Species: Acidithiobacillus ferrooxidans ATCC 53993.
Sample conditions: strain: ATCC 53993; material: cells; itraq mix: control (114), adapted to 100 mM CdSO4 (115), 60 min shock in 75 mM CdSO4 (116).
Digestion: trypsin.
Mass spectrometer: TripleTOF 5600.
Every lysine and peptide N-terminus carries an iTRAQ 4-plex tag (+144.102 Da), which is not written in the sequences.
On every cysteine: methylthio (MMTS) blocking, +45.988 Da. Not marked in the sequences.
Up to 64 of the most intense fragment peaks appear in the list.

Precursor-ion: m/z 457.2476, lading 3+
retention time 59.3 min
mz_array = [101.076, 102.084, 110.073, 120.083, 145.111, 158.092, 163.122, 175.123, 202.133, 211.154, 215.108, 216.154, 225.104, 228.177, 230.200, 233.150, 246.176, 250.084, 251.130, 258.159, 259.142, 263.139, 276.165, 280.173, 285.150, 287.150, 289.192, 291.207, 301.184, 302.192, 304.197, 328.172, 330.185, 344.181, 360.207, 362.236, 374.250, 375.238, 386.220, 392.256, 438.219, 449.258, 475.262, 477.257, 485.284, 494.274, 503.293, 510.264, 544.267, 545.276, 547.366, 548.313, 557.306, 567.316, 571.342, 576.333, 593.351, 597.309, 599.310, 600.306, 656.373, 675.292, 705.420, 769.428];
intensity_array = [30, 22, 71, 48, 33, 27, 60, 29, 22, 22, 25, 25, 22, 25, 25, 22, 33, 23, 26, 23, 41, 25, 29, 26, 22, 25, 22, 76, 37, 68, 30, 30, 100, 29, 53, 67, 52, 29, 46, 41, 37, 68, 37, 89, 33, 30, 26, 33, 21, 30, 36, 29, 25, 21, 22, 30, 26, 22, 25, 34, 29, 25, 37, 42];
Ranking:
* GGAFVQVEM[Oxidation]K [fairly confident]
Modifications: oxidation on M9 | Precursor mass error: -7.7 ppm | Matched intensity: 21% | Source protein: Elongation factor P (efp, B5EPM9) | Protein positions: 34-43 | Taxon: Acidithiobacillus ferrooxidans | Order taken from the database: G2-A3, Q6-K10
Assigned peaks: b1 (202.133) | b3 (330.185) | b4 (477.257) | b5 (576.333) | y2-CH4SO (374.250) | y3-CH4SO (503.293) | a3 (302.192) | Imm-F (120.083) | cleaved tag (145.111)